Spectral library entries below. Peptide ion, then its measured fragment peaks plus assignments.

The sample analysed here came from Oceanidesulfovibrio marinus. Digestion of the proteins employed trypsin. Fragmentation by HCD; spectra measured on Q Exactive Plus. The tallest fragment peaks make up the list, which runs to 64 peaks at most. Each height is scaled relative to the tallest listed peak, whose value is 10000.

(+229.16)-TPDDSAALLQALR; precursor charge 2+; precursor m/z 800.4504
pk 331.217 10000 (b(1))
pk 1269.679 6865 (y(12))
pk 942.573 4103 (y(9))
pk 230.170 4100 (intact tag)
pk 658.324 3540 (b(4))
pk 303.222 3468 (a(1))
pk 175.119 3020 (y(1))
pk 791.444 2853 (prec-H2O^2)
pk 778.436 2694
pk 1057.600 2596 (y(10))
pk 543.297 2592 (b(3))
pk 287.191 1922
pk 1442.764 1419
pk 887.431 1146 (b(7))
pk 1000.516 1138 (b(8))
pk 500.760 1026
pk 176.160 895
pk 1441.764 837
pk 175.156 810
pk 173.149 801
pk 444.219 704
pk 1370.724 690
pk 784.503 546 (y(7))
pk 1241.654 543 (b(10))
pk 271.176 517 (y(2)-NH3)
pk 557.302 512
pk 1113.597 498 (b(9))
pk 200.105 494 (QA internal)
pk 855.537 431 (y(8))
pk 1425.766 426 (b(12))
pk 158.092 396 (y(1)-NH3)
pk 600.382 396 (y(5))
pk 342.213 384 (y(3)-NH3)
pk 408.701 381
pk 359.239 373 (y(3))
pk 200.117 373
pk 330.214 368
pk 242.149 352 (LQ internal)
pk 816.393 350 (b(6))
pk 713.465 335 (y(6))
pk 635.344 332 (y(12)^2)
pk 1312.696 326 (b(11))
pk 487.300 305 (y(4))
pk 399.695 295
pk 200.231 272
pk 656.851 249
pk 200.242 241
pk 188.159 236
pk 331.194 231
pk 157.108 227 (y(1)-H2O)
pk 561.308 218
pk 1172.625 215 (y(11))
pk 313.206 212
pk 141.072 208
pk 259.197 203
pk 1407.734 199
pk 543.251 198
pk 186.153 196
pk 157.133 192
pk 614.296 192
pk 745.356 185 (b(5))
pk 112.087 183 (immonium R-NH3)
pk 301.663 182
pk 313.186 173 (LQA internal)
Chance of being right: 0.99

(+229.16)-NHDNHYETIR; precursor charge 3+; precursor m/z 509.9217
pk 110.072 10000 (immonium H)
pk 681.356 8069 (y(5))
pk 410.206 6249
pk 596.299 5960 (b(3))
pk 518.293 5808 (y(4))
pk 175.119 5365 (y(1))
pk 504.246 4475 (prec-NH3^3)
pk 401.693 3893
pk 248.180 3442
pk 710.341 3101 (b(4))
pk 424.203 3038 (b(5)^2)
pk 477.766 2820
pk 409.711 2697 (y(6)^2)
pk 298.653 2518 (b(3)^2)
pk 389.250 2240 (y(3))
pk 355.674 1759 (b(4)^2)
pk 136.076 1708 (immonium Y)
pk 415.690 1704 (b(5)-NH3^2)
pk 466.732 1495 (y(7)^2)
pk 344.213 1493 (b(1))
pk 252.109 1418 (NH internal)
pk 230.170 1295 (intact tag)
pk 481.272 1272 (b(2))
pk 235.082 1257
pk 440.699 1217
pk 449.706 1128
pk 818.414 1100 (y(6))
pk 227.142 1095
pk 401.201 1064 (y(6)-NH3^2)
pk 158.092 1026 (y(1)-NH3)
pk 491.736 1001
pk 611.773 994 (b(8)-H2O^2)
pk 458.220 935 (y(7)-NH3^2)
pk 392.687 929
pk 241.139 874 (b(2)^2)
pk 613.325 842
pk 498.245 822
pk 503.916 797 (prec-H2O^3)
pk 271.176 760 (y(2)-NH3)
pk 415.199 751 (b(5)-H2O^2)
pk 224.114 723 (NH-CO internal)
pk 492.286 695
pk 500.281 661 (y(4)-H2O)
pk 207.087 658
pk 156.076 649
pk 453.276 646 (a(2))
pk 301.129 642 (HY internal)
pk 262.660 634
pk 691.341 614
pk 570.255 579 (b(7)^2)
pk 288.202 563 (y(2))
pk 932.458 558 (y(7))
pk 498.297 548
pk 483.227 543
pk 592.775 543 (y(9)^2)
pk 457.225 539
pk 505.735 533 (b(6)^2)
pk 347.161 531 (b(4)-NH3^2)
pk 414.704 494
pk 456.725 490
pk 561.744 475 (b(7)-NH3^2)
pk 213.086 447
pk 273.133 447 (HY-CO internal)
pk 693.314 437 (b(4)-NH3)
Chance of being right: 0.99

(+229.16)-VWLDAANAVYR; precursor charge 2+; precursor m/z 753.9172
pk 230.170 10000 (intact tag)
pk 1006.506 6330
pk 329.238 6260 (b(1))
pk 690.438 5316
pk 272.171 5068
pk 376.275 5047
pk 764.404 4472 (y(7))
pk 175.119 4369 (y(1))
pk 1178.596 3935 (y(10))
pk 301.243 3811 (a(1))
pk 571.825 3422
pk 110.071 3301
pk 743.429 3218 (b(4))
pk 745.447 2780
pk 515.283 2701
pk 842.519 2619
pk 503.756 2569
pk 684.449 2220
pk 523.343 2199
pk 136.075 2112 (immonium Y)
pk 1349.703 2088
pk 248.180 2074
pk 1070.623 2041
pk 1141.666 1822
pk 585.379 1816
pk 343.253 1704
pk 523.760 1674
pk 321.155 1628 (y(2)-NH3)
pk 167.093 1600
pk 412.757 1580
pk 1352.713 1549
pk 473.328 1410
pk 1348.702 1387
pk 539.338 1378
pk 923.485 1378
pk 488.245 1299 (y(9)-NH3^2)
pk 391.201 1293
pk 785.497 1271
pk 879.428 1235 (y(8))
pk 992.505 1214
pk 535.792 1209
pk 515.319 1169 (b(2))
pk 634.326 1163
pk 286.138 1110
pk 387.186 1108
pk 628.401 1089 (b(3))
pk 781.392 1008
pk 879.510 985
pk 120.081 956
pk 585.823 904
pk 1130.590 897
pk 529.281 829
pk 589.392 816
pk 158.092 802 (y(1)-NH3)
pk 587.314 791
pk 559.277 773
pk 750.470 771
pk 475.343 767
pk 490.322 736
pk 715.405 698
pk 640.385 694
pk 384.246 691
pk 1169.657 681 (b(9))
pk 654.385 676
Chance of being right: 0.99

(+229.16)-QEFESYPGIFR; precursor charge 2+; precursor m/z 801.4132
pk 230.170 10000 (intact tag)
pk 458.280 7641
pk 175.119 7163 (y(1))
pk 358.228 5483 (b(1))
pk 487.271 4305 (b(2))
pk 828.429 3742
pk 1013.475 3503 (b(6))
pk 1445.675 3494
pk 1444.672 3251
pk 839.441 3159 (y(7))
pk 774.530 2851
pk 850.413 2808 (b(5))
pk 1144.676 2578
pk 792.901 2576 (prec-NH3^2)
pk 305.160 2567 (y(2)-NH3)
pk 343.254 2560
pk 763.380 2458 (b(4))
pk 589.344 2264 (y(5))
pk 376.275 2252
pk 477.323 2202
pk 330.233 2181 (a(1))
pk 1167.553 2137 (b(8))
pk 1115.548 2084 (y(9))
pk 572.318 2077 (y(5)-NH3)
pk 1244.591 2060 (y(10))
pk 136.076 2044 (immonium Y)
pk 459.278 1682 (a(2))
pk 661.445 1603
pk 155.081 1333 (PG internal)
pk 322.187 1267 (y(2))
pk 792.471 1263
pk 1443.659 1258
pk 634.339 1155 (b(3))
pk 590.406 1133
pk 968.482 1118 (y(8))
pk 268.165 1106 (PGI internal)
pk 792.411 1099 (prec-H2O^2)
pk 995.468 1084 (b(6)-H2O)
pk 176.159 1072
pk 190.097 1055
pk 985.476 995 (a(6))
pk 315.259 983
pk 1280.634 978 (b(9))
pk 735.383 937 (y(6)-NH3)
pk 240.170 891
pk 515.301 890
pk 1259.704 890
pk 175.156 829
pk 832.402 820 (b(5)-H2O)
pk 1125.634 791
pk 158.092 786 (y(1)-NH3)
pk 120.081 738 (immonium F)
pk 1373.653 713
pk 200.358 710
pk 1427.680 695
pk 1372.646 690
pk 941.513 688
pk 200.472 674
pk 301.663 666
pk 529.313 665
pk 200.347 639
pk 173.149 628
pk 112.087 624 (immonium R-NH3)
pk 769.392 605
Chance of being right: 0.99

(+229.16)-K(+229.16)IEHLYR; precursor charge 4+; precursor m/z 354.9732
pk 285.009 10000
pk 415.280 3085 (b(3)^2)
pk 110.071 2852 (immonium H)
pk 338.182 2049 (y(2))
pk 451.265 1783 (y(3))
pk 268.978 1248
pk 401.283 1151
pk 483.810 968 (b(4)^2)
pk 376.275 943
pk 175.119 875 (y(1))
pk 373.080 872
pk 469.812 771
pk 350.759 701 (b(2)^2)
pk 322.876 547 (b(4)^3)
pk 294.218 516 (b(1)^2)
pk 220.238 475
pk 336.762 429
pk 303.019 409
pk 295.720 389
pk 136.075 366 (immonium Y)
pk 146.060 349
pk 294.666 346 (y(4)^2)
pk 339.037 328
pk 321.156 328 (y(2)-NH3)
pk 414.778 318
pk 141.102 242
pk 230.170 229 (intact tag)
pk 307.540 218
pk 313.544 216
pk 588.325 214 (y(4))
pk 489.359 209
pk 226.136 205 (y(3)^2)
pk 350.471 204 (prec-H2O^4)
pk 102.055 190 (immonium E)
pk 388.240 173
pk 420.587 169
pk 266.998 168
pk 280.220 163
pk 249.159 158
pk 393.286 150
pk 206.092 147
pk 120.081 143
pk 158.092 137 (y(1)-NH3)
pk 350.267 133
pk 183.055 133
pk 420.252 118
pk 296.717 104
pk 829.554 103 (b(3))
Chance of being right: 0.99